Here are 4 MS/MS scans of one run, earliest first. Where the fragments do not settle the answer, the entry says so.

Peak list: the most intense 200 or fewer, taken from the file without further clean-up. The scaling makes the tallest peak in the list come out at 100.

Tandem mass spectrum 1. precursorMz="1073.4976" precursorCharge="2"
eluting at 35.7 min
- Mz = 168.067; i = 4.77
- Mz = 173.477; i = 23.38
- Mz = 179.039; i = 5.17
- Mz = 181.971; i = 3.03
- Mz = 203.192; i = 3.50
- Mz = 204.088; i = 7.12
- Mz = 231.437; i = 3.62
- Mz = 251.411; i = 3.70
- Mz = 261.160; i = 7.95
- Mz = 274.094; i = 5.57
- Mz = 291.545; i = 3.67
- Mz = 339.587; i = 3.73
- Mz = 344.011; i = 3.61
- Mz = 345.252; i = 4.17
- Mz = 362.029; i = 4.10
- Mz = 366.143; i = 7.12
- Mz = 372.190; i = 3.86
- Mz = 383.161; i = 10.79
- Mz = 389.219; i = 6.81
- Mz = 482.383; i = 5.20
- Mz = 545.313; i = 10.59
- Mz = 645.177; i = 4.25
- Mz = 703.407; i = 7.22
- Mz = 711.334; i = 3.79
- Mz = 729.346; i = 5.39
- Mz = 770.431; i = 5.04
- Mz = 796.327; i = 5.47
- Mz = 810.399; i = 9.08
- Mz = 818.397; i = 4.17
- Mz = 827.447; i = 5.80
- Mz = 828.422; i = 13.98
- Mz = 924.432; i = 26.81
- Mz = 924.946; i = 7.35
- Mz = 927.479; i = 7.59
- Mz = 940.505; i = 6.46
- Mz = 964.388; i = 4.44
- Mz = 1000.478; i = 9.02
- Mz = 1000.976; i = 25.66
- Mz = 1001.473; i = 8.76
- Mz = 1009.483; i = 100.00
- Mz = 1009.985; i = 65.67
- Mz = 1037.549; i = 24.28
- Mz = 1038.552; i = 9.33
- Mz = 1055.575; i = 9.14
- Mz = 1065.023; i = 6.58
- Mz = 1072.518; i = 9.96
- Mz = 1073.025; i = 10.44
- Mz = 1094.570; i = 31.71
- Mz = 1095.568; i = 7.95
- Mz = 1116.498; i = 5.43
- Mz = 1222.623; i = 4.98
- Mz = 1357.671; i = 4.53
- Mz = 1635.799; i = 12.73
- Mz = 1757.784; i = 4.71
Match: GAP(+15.99)GPDGNNGAQGPP(+15.99)GPQGVQGGK (0.75) / none of these (0.25)
Precursor neutral mass: 2144.981 Da
Interpreted peaks:
- 261.160: y3
- 389.219: y4
- 545.313: y6
- 770.431: y8
- 827.447: y9
- 940.505: y10
- 1037.549: y11
- 1094.570: y12
- 1222.623: y13
- 1635.799: y18
- 818.397: y18^2+
- 924.432: y20^2+
- 1009.483: y22^2+
- 796.327: b9
- 1757.784: b20
- 372.190: y4-17
- 810.399: y9-17
- 1000.478: y22-18^2+
- 1000.976: y22-17^2+
- 383.161: int(P(+15.99)GPD)
- 1001.473: y22-17^2+ isotope
- 1009.985: y22^2+ isotope
- 1038.552: y11 isotope
- 1095.568: y12 isotope

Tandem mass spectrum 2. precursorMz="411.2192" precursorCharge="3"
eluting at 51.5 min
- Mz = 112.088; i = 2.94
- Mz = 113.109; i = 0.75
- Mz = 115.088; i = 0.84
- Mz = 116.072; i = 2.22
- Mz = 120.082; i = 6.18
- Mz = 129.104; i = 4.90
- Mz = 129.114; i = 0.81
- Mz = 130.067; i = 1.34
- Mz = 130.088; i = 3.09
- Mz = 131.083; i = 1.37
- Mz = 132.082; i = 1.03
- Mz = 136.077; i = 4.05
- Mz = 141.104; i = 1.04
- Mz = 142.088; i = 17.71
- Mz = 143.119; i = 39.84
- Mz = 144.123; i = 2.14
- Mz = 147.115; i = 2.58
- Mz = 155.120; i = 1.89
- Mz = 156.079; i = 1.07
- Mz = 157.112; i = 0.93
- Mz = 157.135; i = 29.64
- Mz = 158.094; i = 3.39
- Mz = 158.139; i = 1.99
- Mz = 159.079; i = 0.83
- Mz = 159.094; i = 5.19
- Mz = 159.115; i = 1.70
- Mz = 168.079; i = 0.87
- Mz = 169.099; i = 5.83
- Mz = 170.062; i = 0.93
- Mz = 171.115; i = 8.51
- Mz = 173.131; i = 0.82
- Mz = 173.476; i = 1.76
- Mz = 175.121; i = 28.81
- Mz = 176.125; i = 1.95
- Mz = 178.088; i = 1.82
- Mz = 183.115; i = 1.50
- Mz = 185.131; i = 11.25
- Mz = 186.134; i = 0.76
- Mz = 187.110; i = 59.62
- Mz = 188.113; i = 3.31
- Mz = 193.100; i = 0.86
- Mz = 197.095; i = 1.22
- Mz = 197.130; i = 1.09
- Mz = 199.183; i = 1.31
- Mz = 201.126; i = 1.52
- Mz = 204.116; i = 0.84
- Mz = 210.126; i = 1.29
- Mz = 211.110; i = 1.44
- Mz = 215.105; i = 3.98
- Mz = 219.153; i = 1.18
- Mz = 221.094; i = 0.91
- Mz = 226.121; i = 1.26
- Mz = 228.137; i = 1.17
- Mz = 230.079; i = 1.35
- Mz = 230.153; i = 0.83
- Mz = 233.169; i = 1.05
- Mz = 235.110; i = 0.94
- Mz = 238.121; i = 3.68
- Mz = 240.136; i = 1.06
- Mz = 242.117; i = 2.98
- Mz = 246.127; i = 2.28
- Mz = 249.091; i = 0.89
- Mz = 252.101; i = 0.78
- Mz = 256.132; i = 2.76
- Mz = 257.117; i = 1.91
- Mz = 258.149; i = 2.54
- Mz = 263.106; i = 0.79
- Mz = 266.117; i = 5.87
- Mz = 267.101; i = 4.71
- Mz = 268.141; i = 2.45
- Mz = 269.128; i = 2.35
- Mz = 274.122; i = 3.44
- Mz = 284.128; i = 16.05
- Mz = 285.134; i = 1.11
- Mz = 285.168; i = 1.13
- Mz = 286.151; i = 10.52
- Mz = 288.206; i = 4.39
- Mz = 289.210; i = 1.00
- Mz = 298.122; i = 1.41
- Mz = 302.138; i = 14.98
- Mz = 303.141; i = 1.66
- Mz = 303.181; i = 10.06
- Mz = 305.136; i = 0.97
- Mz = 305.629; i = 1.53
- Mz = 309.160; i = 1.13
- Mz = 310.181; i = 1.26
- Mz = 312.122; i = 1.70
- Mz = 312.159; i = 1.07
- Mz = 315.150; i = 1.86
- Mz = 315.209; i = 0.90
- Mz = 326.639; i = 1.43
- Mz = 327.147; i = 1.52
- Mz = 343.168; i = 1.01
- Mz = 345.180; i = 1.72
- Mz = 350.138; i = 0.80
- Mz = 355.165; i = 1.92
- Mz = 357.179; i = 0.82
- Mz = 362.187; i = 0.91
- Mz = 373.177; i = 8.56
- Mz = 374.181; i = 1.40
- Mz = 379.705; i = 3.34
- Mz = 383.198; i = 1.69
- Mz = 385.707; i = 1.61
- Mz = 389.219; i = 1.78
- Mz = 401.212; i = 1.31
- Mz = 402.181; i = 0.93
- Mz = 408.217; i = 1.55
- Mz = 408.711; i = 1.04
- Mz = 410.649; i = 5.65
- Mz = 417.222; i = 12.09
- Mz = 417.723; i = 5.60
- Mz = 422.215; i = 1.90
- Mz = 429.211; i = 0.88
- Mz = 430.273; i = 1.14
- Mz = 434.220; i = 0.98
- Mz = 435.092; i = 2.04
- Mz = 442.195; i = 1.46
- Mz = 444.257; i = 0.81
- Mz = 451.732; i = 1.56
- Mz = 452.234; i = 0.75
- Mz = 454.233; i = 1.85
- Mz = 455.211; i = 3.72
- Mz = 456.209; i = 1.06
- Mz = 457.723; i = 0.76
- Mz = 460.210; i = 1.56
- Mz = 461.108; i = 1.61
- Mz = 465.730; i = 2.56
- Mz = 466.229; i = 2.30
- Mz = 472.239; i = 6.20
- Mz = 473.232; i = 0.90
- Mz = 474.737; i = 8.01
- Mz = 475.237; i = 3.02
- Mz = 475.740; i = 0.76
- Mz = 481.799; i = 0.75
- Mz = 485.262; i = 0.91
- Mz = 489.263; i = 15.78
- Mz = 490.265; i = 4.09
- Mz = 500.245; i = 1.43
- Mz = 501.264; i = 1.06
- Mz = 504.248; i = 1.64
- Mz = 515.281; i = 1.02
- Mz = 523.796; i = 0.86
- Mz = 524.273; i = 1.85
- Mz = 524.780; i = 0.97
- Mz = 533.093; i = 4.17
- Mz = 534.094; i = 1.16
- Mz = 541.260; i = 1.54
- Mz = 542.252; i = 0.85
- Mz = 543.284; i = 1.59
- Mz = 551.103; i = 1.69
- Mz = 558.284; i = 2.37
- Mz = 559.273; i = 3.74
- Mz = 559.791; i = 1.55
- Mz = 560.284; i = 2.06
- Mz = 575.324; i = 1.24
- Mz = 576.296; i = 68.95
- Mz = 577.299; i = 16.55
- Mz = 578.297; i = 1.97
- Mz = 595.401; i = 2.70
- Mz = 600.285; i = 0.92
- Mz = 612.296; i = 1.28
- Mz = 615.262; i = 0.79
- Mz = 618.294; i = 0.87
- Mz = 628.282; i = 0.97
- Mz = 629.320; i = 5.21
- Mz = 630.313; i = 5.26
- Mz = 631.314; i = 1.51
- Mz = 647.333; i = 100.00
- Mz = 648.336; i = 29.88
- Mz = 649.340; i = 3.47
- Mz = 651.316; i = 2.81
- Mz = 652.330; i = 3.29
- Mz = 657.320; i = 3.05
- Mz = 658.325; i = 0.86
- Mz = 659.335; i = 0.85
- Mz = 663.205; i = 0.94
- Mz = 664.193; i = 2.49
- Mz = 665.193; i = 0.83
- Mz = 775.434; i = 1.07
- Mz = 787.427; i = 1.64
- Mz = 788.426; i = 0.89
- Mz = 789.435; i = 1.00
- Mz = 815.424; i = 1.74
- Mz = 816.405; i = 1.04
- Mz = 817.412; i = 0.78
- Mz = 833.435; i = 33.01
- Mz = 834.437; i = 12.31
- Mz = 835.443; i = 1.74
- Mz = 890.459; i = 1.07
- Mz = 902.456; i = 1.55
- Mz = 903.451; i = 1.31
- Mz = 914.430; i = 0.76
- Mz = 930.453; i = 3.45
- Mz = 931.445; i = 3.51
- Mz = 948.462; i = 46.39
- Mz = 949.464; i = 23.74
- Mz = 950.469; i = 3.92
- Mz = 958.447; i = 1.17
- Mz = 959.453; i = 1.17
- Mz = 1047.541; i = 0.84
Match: LAVDK(+58.01)ASWQR (0.75) / none of these (0.25)
Precursor neutral mass: 1230.636 Da
Interpreted peaks:
- 175.121: y1
- 303.181: y2
- 489.263: y3
- 576.296: y4
- 647.333: y5
- 833.435: y6
- 417.222: y6^2+
- 948.462: y7
- 474.737: y7^2+
- 1047.541: y8
- 524.273: y8^2+
- 559.791: y9^2+
- 185.131: b2
- 157.112: y1-18
- 158.094: y1-17
- 286.151: y2-17
- 472.239: y3-17
- 558.284: y4-18
- 559.273: y4-17
- 629.320: y5-18
- 630.313: y5-17
- 815.424: y6-18
- 816.405: y6-17
- 408.217: y6-18^2+
- 408.711: y6-17^2+
- 930.453: y7-18
- 931.445: y7-17
- 465.730: y7-18^2+
- 157.135: a2
- 131.083: int(AS-28)
- 143.119: int(AV-28)
- 159.079: int(AS)
- 171.115: int(AV)
- 187.110: int(VD-28)
- 215.105: int(VD)
- 230.153: int(K(+58.01)A-28)
- 246.127: int(SW-28)
- 258.149: int(K(+58.01)A)
- 274.122: int(SW)
- 302.138: int(DK(+58.01))
- 315.150: int(WQ)
- 345.180: int(K(+58.01)AS)
- 373.177: int(DK(+58.01)A)
- 402.181: int(SWQ)
- 460.210: int(DK(+58.01)AS)
- 112.088: R-17 immonium
- 129.114: R immonium
- 159.094: W immonium
- 144.123: int(AV-28) isotope
- 158.139: a2 isotope
- 176.125: y1 isotope
- 186.134: b2 isotope
- 188.113: int(VD-28) isotope
- 303.141: int(DK(+58.01)) isotope
- 374.181: int(DK(+58.01)A) isotope
- 417.723: y6^2+ isotope
- 466.229: y7-18^2+ isotope
- 475.237: y7^2+ isotope
- 475.740: y7^2+ 2nd isotope
- 490.265: y3 isotope
- 577.299: y4 isotope
- 578.297: y4 2nd isotope
- 631.314: y5-17 isotope
- 648.336: y5 isotope
- 649.340: y5 2nd isotope
- 817.412: y6-17 isotope
- 834.437: y6 isotope
- 835.443: y6 2nd isotope
- 949.464: y7 isotope
- 950.469: y7 2nd isotope

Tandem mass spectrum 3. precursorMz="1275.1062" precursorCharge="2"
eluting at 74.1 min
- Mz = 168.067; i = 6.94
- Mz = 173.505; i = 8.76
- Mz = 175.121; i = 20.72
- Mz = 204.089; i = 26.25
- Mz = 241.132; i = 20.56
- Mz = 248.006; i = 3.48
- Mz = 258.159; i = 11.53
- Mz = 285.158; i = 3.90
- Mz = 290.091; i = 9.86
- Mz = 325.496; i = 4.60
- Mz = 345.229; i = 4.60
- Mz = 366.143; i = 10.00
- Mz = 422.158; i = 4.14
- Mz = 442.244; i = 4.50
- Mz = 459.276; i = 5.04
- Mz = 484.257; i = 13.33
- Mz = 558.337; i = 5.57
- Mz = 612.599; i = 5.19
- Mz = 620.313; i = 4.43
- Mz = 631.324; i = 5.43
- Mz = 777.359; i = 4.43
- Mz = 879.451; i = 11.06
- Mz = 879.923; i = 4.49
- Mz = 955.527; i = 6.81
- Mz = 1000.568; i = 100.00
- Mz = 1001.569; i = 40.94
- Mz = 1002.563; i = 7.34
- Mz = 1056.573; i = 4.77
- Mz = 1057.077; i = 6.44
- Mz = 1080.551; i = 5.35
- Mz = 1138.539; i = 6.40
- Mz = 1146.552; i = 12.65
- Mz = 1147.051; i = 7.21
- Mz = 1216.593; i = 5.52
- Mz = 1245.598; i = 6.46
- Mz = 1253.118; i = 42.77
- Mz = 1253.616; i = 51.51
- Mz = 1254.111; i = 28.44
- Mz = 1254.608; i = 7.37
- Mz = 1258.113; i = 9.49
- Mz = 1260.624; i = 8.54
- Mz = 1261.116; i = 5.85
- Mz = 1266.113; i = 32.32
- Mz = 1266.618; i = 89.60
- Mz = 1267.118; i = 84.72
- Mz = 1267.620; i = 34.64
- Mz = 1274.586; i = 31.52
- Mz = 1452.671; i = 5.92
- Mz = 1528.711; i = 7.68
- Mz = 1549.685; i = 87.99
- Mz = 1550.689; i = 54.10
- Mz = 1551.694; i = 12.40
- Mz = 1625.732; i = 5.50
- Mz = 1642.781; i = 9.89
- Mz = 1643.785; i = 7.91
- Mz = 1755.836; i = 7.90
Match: TRPEFYLNSYM(+31.99)DQQSVVNAVR (0.85) / none of these (0.15)
Modified residues: dioxidation on M11
Elemental formula: C110H169N31O37S
Calculated monoisotopic mass: 2548.2016 Da
Backbone bonds with an ion: 12 of 20
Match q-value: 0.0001
Precursor neutral mass: 2548.198 Da
Interpreted peaks:
- 175.121: y1
- 345.229: y3
- 459.276: y4
- 558.337: y5
- 1000.568: y9
- 1528.711: y13
- 1642.781: y14
- 1755.836: y15
- 1146.552: y19^2+
- 258.159: b2
- 484.257: b4
- 631.324: b5
- 1549.685: b12
- 1138.539: b19^2+
- 442.244: y4-17
- 1260.624: y11-18
- 1625.732: y14-17
- 241.132: b2-17
- 777.359: b6-17
- 1266.113: parent-18^2+
- 1266.618: parent-17^2+
- 285.158: int(VNA)
- 1001.569: y9 isotope
- 1147.051: y19^2+ isotope
- 1267.118: parent-17^2+ isotope
- 1267.620: parent-17^2+ 2nd isotope
- 1550.689: b12 isotope
- 1551.694: b12 2nd isotope
- 1643.785: y14 isotope

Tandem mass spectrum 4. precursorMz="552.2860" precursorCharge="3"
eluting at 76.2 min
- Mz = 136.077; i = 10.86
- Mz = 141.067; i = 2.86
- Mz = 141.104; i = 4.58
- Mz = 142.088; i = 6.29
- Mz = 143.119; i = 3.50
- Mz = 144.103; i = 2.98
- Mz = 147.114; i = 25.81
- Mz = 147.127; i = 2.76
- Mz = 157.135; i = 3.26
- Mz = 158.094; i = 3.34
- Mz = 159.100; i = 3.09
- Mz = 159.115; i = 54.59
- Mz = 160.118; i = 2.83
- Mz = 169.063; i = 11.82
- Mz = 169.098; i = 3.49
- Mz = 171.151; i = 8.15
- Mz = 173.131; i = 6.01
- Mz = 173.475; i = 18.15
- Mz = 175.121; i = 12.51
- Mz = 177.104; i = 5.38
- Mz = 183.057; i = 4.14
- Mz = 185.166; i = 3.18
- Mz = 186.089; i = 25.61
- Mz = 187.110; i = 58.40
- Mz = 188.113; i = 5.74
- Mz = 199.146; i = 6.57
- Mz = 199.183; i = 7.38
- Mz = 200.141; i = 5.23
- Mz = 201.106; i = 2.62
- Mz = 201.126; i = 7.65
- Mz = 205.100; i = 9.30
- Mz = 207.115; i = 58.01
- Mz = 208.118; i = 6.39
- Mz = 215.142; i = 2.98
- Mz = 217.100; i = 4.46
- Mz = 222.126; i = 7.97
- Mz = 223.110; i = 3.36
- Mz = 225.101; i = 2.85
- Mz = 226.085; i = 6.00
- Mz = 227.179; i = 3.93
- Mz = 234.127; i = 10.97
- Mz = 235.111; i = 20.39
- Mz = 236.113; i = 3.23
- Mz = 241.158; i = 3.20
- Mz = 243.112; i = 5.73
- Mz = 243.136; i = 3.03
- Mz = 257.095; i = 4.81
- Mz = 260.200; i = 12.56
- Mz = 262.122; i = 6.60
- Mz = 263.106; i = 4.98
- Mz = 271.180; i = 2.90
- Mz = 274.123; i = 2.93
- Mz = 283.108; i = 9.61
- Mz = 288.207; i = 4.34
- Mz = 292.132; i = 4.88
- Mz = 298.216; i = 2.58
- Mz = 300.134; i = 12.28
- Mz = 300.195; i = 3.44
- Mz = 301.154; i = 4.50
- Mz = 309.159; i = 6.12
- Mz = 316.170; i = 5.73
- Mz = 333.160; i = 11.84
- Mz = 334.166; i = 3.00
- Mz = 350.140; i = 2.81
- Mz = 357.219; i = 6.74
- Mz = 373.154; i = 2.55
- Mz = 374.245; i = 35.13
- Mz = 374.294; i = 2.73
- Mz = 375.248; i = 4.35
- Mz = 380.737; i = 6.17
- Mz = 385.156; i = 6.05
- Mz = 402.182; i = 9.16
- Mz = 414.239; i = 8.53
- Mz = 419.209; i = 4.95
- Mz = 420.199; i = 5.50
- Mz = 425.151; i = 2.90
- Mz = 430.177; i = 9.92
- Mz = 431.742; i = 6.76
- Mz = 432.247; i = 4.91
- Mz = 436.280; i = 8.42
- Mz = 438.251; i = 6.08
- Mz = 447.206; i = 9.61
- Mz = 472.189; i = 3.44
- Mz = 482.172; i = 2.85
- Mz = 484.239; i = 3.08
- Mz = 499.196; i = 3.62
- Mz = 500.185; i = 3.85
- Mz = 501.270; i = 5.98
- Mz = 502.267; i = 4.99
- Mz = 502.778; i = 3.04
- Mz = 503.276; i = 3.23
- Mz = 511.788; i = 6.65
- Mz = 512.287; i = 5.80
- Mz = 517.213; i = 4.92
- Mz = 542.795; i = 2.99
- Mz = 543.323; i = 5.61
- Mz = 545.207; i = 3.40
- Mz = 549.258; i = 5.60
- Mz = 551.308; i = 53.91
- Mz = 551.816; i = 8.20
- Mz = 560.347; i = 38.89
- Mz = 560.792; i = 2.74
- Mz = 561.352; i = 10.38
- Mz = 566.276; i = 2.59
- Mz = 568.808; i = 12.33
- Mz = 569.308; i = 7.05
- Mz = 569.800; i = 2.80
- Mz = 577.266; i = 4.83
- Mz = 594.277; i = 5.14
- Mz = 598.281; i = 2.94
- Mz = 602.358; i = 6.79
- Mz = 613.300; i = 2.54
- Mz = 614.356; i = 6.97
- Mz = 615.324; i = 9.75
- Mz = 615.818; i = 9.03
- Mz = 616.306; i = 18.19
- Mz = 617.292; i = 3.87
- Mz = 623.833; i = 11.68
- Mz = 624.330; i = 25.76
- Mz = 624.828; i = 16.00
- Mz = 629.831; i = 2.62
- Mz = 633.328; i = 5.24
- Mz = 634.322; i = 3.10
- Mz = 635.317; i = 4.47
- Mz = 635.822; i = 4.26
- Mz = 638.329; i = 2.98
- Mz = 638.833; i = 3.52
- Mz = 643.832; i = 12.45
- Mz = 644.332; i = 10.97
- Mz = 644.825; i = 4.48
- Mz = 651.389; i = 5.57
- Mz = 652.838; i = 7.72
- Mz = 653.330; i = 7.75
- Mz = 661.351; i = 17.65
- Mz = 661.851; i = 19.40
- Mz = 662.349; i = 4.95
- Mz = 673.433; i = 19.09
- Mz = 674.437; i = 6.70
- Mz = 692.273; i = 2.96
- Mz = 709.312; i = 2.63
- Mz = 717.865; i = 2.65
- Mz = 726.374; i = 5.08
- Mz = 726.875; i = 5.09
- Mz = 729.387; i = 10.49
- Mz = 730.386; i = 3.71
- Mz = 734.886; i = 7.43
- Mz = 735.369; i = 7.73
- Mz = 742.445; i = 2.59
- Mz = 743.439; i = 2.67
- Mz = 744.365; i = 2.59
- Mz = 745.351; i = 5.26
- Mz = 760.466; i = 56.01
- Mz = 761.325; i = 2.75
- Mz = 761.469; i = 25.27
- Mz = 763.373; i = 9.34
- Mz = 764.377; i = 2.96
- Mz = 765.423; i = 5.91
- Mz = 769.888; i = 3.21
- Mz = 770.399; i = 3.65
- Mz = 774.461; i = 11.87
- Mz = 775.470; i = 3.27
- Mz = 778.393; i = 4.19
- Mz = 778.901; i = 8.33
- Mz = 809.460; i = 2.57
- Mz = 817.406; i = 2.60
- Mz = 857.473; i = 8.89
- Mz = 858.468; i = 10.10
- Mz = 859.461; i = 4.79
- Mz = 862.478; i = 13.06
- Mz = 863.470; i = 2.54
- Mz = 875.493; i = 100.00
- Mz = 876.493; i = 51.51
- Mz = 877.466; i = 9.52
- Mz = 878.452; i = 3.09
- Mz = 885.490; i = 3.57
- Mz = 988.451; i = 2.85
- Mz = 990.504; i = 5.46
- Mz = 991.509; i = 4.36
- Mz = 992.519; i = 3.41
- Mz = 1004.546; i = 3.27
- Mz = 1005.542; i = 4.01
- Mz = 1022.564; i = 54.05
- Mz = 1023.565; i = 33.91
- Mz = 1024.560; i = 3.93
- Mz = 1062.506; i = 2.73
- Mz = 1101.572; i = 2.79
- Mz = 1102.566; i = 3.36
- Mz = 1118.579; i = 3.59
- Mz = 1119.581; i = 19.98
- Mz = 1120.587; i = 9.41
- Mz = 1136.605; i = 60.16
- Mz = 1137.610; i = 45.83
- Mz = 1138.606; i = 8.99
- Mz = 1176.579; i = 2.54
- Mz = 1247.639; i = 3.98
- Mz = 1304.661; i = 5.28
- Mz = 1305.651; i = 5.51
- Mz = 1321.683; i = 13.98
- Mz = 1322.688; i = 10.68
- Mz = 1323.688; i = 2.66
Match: VSFGQNFDSLK(+58.01)NIK (0.75) / none of these (0.25)
Precursor neutral mass: 1653.836 Da
Interpreted peaks:
- 147.114: y1
- 260.200: y2
- 374.245: y3
- 560.347: y4
- 673.433: y5
- 760.466: y6
- 380.737: y6^2+
- 875.493: y7
- 438.251: y7^2+
- 1022.564: y8
- 511.788: y8^2+
- 1136.605: y9
- 568.808: y9^2+
- 1321.683: y11
- 661.351: y11^2+
- 734.886: y12^2+
- 187.110: b2
- 357.219: y3-17
- 543.323: y4-17
- 743.439: y6-17
- 858.468: y7-17
- 1004.546: y8-18
- 1005.542: y8-17
- 502.778: y8-18^2+
- 1119.581: y9-17
- 1247.639: y10-17
- 623.833: y10-18^2+
- 624.330: y10-17^2+
- 1304.661: y11-17
- 652.838: y11-17^2+
- 726.374: y12-17^2+
- 769.888: y13-17^2+
- 169.098: b2-18
- 316.170: b3-18
- 159.115: a2
- 158.094: int(GQ-28)
- 173.131: int(SL-28)
- 177.104: int(FG-28)
- 186.089: int(GQ)
- 201.126: int(SL)
- 205.100: int(FG)
- 207.115: int(SF-28)
- 217.100: int(SF-18)
- 234.127: int(NF-28)
- 235.111: int(SF)
- 243.112: int(QN)
- 262.122: int(NF)
- 263.106: int(FD)
- 274.123: int(SFG-18)
- 292.132: int(SFG)
- 300.134: int(GQN)
- 300.195: int(LK(+58.01))
- 301.154: int(K(+58.01)N)
- 333.160: int(FGQ)
- 350.140: int(FDS)
- 414.239: int(LK(+58.01)N)
- 447.206: int(FGQN)
- 501.270: int(SLK(+58.01)N)
- 160.118: a2 isotope
- 188.113: b2 isotope
- 208.118: int(SF-28) isotope
- 236.113: int(SF) isotope
- 334.166: int(FGQ) isotope
- 375.248: y3 isotope
- 503.276: y8-18^2+ isotope
- 512.287: y8^2+ isotope
- 561.352: y4 isotope
- 569.308: y9^2+ isotope
- 624.828: y10-17^2+ isotope
- 661.851: y11^2+ isotope
- 662.349: y11^2+ 2nd isotope
- 674.437: y5 isotope
- 726.875: y12-17^2+ isotope
- 761.469: y6 isotope
- 876.493: y7 isotope
- 1023.565: y8 isotope
- 1024.560: y8 2nd isotope
- 1120.587: y9-17 isotope
- 1137.610: y9 isotope
- 1138.606: y9 2nd isotope
- 1322.688: y11 isotope
- 1323.688: y11 2nd isotope

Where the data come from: Taxonomy: Sus scrofa. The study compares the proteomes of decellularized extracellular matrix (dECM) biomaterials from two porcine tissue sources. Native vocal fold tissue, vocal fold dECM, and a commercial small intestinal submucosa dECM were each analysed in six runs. Recorded for this sample: material: small intestinal submucosa; treatment: decellularized (commercial). Protease for the digest: trypsin. The peptides were measured on Orbitrap Fusion.